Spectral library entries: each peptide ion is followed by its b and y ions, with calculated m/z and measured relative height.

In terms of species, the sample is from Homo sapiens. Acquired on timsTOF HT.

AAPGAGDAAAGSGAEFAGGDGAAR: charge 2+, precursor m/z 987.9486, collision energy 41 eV
540.241	91.4 = b7
603.284	31.7 = y7
611.278	98.1 = b8
682.315	100.0 = b9
753.353	51.9 = b10
810.374	50.0 = b11
897.406	42.3 = b12
1078.491	73.1 = y12
1222.545	70.2 = y14
1435.656	73.1 = y17

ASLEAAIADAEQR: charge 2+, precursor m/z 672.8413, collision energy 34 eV
272.160	26.8 = b3
303.178	20.7 = y2
401.203	34.4 = b4
432.220	20.7 = y3
472.240	40.1 = b5
503.257	44.1 = y4
543.277	22.2 = b6
618.284	48.9 = y5
656.361	36.2 = b7
689.321	98.8 = y6
727.398	34.4 = b8
802.405	100.0 = y7
842.425	16.4 = b9
873.442	54.4 = y8
944.480	64.7 = y9
1042.505	24.6 = b11
1073.522	31.6 = y10
1170.564	13.4 = b12
1186.606	19.8 = y11

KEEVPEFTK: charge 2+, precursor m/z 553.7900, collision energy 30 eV
395.229	66.9 = y3
486.256	39.0 = b4
621.324	93.2 = y5
712.351	83.1 = b6
849.435	30.5 = y7
859.420	100.0 = b7
960.467	46.6 = b8
978.478	27.1 = y8

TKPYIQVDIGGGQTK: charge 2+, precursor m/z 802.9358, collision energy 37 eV
248.160	86.5 = y2
433.241	100.0 = y4
547.283	57.1 = y6
603.350	48.8 = b5
660.367	30.6 = y7
775.394	61.2 = y8
830.477	41.8 = b7
874.463	73.5 = y9
1002.521	61.8 = y10
1058.588	29.4 = b9
1115.609	27.1 = b10
1278.669	31.2 = y12
1375.722	44.1 = y13

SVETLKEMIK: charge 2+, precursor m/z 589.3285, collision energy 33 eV
187.108	25.4 = b2
260.197	15.4 = y2
316.150	16.3 = b3
391.237	26.5 = y3
417.198	27.7 = b4
520.280	64.7 = y4
530.282	23.0 = b5
648.375	100.0 = y5
658.377	28.9 = b6
761.459	68.5 = y6
787.420	51.4 = b7
862.507	80.6 = y7
918.460	29.2 = b8
991.549	99.8 = y8
1031.544	25.8 = b9
1090.618	32.9 = y9

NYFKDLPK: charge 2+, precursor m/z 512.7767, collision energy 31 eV
244.166	44.2 = y2
357.250	49.3 = y3
472.277	72.5 = y4
600.372	60.9 = y5
668.304	86.2 = b5
747.440	100.0 = y6
878.441	19.6 = b7

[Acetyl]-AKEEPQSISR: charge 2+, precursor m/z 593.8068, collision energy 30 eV
371.193	40.1 = b3
462.267	100.0 = y4
687.378	35.5 = y6
816.421	49.3 = y7
945.464	64.5 = y8
1073.559	34.2 = y9